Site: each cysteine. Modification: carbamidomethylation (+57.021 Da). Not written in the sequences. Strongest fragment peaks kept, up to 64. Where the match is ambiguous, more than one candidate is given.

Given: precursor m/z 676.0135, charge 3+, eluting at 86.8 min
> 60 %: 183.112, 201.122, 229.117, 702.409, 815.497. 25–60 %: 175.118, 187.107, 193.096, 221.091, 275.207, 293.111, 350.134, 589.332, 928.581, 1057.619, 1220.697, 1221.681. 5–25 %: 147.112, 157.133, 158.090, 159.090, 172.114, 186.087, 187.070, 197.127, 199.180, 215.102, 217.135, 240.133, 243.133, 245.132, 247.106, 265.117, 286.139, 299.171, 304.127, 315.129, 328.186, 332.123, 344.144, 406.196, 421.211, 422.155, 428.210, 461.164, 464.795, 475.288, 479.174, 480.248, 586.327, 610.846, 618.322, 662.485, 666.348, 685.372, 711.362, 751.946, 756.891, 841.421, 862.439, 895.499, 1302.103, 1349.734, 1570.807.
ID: LDVEGYEYEILLNAEKK
ID confidence: 0.99
Modified residues: none
Chemical formula: C92H144N20O31
Calculated monoisotopic mass: 2025.0306 Da
Error: -5.9 ppm
Matched intensity: 71%
Bond coverage: 13 of 16
Taxon: Nitrospira moscoviensis
Observed mass: 2025.019 Da
Matched peaks: 147.112 = y1 | 158.090 = internal NA-CO | 186.087 = internal NA | 187.070 = internal EG | 187.107 = internal DV-CO | 193.096 = internal GY-CO | 201.122 = a2 | 215.102 = internal DV | 221.091 = internal GY | 229.117 = b2 | 243.133 = internal EI | 265.117 = internal YE-CO | 275.207 = y2 | 286.139 = internal VEG | 293.111 = internal YE | 299.171 = internal LNA | 315.129 = internal NAE | 328.186 = b3 | 332.123 = internal EGY-H2O | 344.144 = internal DVE | 350.134 = internal EGY | 406.196 = internal YEI | 422.155 = internal EYE | 428.210 = internal LNAE | 464.795 = y8 2+ | 475.288 = y4 | 479.174 = internal EGYE | 589.332 = y5 | 610.846 = y10 2+ | 702.409 = y6 | 756.891 = y12 2+ | 815.497 = y7 | 841.421 = y14-NH3 2+ | 928.581 = y8 | 1057.619 = y9 | 1220.697 = y10 | 1349.734 = y11

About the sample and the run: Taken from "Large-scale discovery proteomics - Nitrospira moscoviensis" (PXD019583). The specimen is from Nitrospira moscoviensis. Conditions of this sample: run type: fraction series; strain: M-1; genome: NZ_CP011801.1; material: cells; medium: NOB mineral salts medium with nitrite; setting: membrane bioreactor, steady state; extract: soluble protein fraction, high pH reversed-phase fractionated; fraction: high pH fraction 8. Peptides were generated by digestion with trypsin. Measurements were performed with Q Exactive as the instrument.